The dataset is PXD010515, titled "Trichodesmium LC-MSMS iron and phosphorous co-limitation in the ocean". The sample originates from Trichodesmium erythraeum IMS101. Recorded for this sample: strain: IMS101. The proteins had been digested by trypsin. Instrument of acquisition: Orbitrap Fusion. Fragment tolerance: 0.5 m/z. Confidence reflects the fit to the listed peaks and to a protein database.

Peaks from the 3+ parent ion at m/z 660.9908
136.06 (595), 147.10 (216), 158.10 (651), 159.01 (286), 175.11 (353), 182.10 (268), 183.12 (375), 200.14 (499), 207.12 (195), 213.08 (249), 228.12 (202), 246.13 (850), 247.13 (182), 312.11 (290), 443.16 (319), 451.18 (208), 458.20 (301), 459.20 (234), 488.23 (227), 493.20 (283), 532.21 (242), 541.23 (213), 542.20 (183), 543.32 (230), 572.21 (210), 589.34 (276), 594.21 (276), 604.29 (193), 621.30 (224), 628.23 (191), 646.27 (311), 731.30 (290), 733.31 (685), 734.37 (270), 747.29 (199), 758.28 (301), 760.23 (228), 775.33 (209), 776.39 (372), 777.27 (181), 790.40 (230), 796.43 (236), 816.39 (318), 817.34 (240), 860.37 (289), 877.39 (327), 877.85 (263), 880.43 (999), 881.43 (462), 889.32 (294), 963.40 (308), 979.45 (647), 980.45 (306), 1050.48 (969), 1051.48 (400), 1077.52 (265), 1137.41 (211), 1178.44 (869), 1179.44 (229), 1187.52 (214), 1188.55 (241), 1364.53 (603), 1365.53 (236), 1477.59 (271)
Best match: QVYAC[Carbamidomethyl]ATHAVFSGTAIER [high]
Chemical formula: C86H133N25O27S; Monoisotopic mass: 1979.9523 Da; Source protein: Ribose-phosphate pyrophosphokinase (prs, Q118N3); Position in protein: 260-277; Order not fixed by the main ion series: Q1-V2, Y3-A4, C5-T7, A15-E17
Fragment matches: imm(Y) (136.06), y1 (175.11), a2 (200.14), b2 (228.12), y4 (488.23), b9-NH3^2 or b9-H2O^2 (493.20), y5-NH3 (572.21), y5 (589.34), y11^2 or a5 (594.21), y6-H2O (628.23), y6 (646.27), y7 (733.31), y7 M+1 (734.37), b14^2 (747.29), y14^2 (760.23), y16^2 (877.39), y8 (880.43), y8 M+1 (881.43), y9 (979.45), y9 M+1 (980.45), y10 (1050.48), y10 M+1 (1051.48), y11 (1187.52)